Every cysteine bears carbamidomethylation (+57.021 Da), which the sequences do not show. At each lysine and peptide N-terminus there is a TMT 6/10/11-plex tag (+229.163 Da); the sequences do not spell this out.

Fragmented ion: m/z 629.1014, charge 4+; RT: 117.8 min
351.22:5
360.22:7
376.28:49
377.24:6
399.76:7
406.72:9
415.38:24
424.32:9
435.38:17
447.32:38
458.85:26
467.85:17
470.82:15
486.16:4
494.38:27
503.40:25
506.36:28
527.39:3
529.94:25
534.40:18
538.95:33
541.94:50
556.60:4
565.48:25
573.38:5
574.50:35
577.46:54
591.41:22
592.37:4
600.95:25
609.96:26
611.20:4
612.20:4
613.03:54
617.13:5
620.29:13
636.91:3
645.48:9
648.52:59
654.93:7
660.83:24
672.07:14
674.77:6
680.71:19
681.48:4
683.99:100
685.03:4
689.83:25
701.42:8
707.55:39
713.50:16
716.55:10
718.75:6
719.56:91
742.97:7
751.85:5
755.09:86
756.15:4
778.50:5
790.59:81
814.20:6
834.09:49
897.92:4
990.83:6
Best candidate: LAQQQAAAAAAAAAAASQQGSAK
Confidence: 99%
Elemental formula: C100[13C]8H183N31[15N]2O35 | Calculated mass: 2512.3763 Da | Cleavages seen: 15 of 22 | Taxon: Homo sapiens | Precursor neutral mass: 2512.376 Da | Stretches of unproven order: L1-A8
What each peak is:
360.22 → y5(2+)
376.28 → y1
377.24 → y1 M+1
424.32 → y6(2+)
447.32 → y2
467.85 → y7(2+)
503.40 → y8(2+)
534.40 → y3
538.95 → y9(2+)
573.38 → y4-H2O
574.50 → y10(2+)
591.41 → y4
592.37 → y4 M+1
600.95 → y11-H2O(2+)
609.96 → y11(2+)
613.03 → b11(2+)
645.48 → y12(2+)
648.52 → b12(2+)
672.07 → y13-H2O(2+)
680.71 → y13(2+)
683.99 → b13(2+)
701.42 → y5-H2O
716.55 → y14(2+)
719.56 → y5 or b14(2+)
751.85 → y15(2+)
755.09 → b15(2+)
790.59 → b16(2+)
834.09 → b17(2+)

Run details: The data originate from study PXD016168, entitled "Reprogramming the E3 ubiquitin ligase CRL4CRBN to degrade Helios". The sample originates from Homo sapiens. Experimental condition: run type: fraction series; strain: Jurkat; material: cells; health: T-cell acute lymphoblastic leukemia cell line; time: 4 hours; tmt channels: vehicle (DMSO) x3, ALV1 1 µM, ALV2 1 µM; fraction: 10. Digestion protease: trypsin. The mass spectrometer used was Orbitrap Fusion Lumos, with CID as the fragmentation method. Fragment tolerance: 0.5 m/z.